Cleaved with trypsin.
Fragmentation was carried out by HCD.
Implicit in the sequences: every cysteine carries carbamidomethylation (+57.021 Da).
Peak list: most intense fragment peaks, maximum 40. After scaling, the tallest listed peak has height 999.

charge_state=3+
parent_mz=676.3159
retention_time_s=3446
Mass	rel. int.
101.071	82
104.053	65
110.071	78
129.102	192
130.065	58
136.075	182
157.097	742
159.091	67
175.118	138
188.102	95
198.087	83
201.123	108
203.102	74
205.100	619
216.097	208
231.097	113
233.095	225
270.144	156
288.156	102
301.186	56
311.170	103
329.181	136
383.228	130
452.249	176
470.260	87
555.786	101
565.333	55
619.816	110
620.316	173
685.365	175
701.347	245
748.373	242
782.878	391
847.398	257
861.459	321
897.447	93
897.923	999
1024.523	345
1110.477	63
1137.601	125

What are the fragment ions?
ion	m/z
y1 +R	175.118
y5	685.365
y7 +PD	897.447
y9++ +GR	555.786
y10++ +Q	619.816
y11++ +Y	701.347
y12++ +Y	782.878
y13++ +E	847.398
y14++ +T	897.923
b2 +TM	233.095
a2	205.100
internal-LS	201.123
internal-TE-CO	203.102
internal-TE	231.097
immonium Q	101.071
immonium M	104.053
immonium Y	136.075

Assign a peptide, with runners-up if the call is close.
TMTEYYQGRPDFLSYR [0.99]

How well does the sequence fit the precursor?
The error is +0.2 ppm, given a calculated m/z of 676.3158.

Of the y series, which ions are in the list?
y1, y5, y7, y9, y10, y11, y12, y13 and y14.